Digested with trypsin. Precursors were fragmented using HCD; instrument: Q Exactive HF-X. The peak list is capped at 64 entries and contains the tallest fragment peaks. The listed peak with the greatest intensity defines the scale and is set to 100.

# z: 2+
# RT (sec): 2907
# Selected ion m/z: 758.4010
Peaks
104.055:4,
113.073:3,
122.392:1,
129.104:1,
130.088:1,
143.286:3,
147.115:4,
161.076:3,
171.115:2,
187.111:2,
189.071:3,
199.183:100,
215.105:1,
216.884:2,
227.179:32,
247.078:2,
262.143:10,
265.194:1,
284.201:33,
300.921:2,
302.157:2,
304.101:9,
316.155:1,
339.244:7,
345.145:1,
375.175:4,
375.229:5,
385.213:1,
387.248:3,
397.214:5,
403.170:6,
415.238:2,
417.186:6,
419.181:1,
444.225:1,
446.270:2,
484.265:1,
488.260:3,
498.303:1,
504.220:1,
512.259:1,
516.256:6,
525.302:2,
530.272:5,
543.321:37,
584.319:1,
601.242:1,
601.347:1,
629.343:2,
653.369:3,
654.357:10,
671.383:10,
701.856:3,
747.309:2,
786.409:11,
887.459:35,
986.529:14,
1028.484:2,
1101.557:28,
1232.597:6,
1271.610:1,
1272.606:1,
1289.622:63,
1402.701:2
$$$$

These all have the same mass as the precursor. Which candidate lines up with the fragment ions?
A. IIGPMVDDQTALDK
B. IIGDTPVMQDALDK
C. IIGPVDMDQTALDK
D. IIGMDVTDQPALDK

Option D: IIGMDVTDQPALDK.

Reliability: 99%
Peak labels:
147.12	y1 +K
262.14	y2 +D
375.23	y3 +L
446.27	y4 +A
543.32	y5 +P
671.38	y6 +Q
786.41	y7 +D
887.46	y8 +T
986.53	y9 +V
1101.56	y10 +D
1232.60	y11 +M
1289.62	y12 +G
1402.70	y13 +I
701.86	y13 2+
227.18	b2 +II
284.20	b3 +G
530.27	b5 +MD
629.34	b6 +V
129.10	y1-H2O
130.09	y1-NH3
653.37	y6-H2O
654.36	y6-NH3
1271.61	y12-H2O
1272.61	y12-NH3
512.26	b5-H2O
199.18	a2
601.35	a6
161.08	internal-GM-CO
171.12	internal-IG
187.11	internal-DV-CO
189.07	internal-GM
215.11	internal-DV
247.08	internal-MD
302.16	internal-IGM
304.10	internal-GMD
316.16	internal-DVT
345.15	internal-TDQ
397.21	internal-PALD
403.17	internal-GMDV
417.19	internal-IGMD
104.06	M immonium